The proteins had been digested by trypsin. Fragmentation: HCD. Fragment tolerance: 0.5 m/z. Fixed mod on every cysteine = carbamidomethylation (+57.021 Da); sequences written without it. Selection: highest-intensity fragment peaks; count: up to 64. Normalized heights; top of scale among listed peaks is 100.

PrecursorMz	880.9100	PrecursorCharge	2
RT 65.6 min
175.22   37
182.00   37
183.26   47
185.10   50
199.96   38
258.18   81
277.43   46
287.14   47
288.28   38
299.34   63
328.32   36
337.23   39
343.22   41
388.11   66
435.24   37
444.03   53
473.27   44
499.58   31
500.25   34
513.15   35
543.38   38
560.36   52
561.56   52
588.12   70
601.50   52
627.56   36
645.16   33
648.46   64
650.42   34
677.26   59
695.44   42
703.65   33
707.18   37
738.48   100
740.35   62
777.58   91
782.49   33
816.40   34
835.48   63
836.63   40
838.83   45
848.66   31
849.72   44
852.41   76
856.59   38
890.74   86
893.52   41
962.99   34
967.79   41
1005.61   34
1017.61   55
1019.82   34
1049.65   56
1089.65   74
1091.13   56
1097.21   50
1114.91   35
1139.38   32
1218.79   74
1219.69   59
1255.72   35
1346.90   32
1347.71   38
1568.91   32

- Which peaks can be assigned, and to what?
  y1 = 175.22, b5 = 543.38, y5 = 648.46, y6 = 777.58, y7 = 890.74, y9 = 1089.65, y10 = 1218.79, y10 13C = 1219.69, y11 = 1346.90, b14-H2O = 1568.91

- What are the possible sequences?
  EVDAQEAQLEAECLR (high)

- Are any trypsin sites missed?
  None present.

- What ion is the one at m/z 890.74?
  The ion y7 gives the peak at m/z 890.74; it corresponds to the last 7 residues (LEAECLR), charge 1+.

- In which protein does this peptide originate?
  Phosphate-specific transport system accessory protein PhoU homolog (phoU, Q9RS84), residues 51 to 65.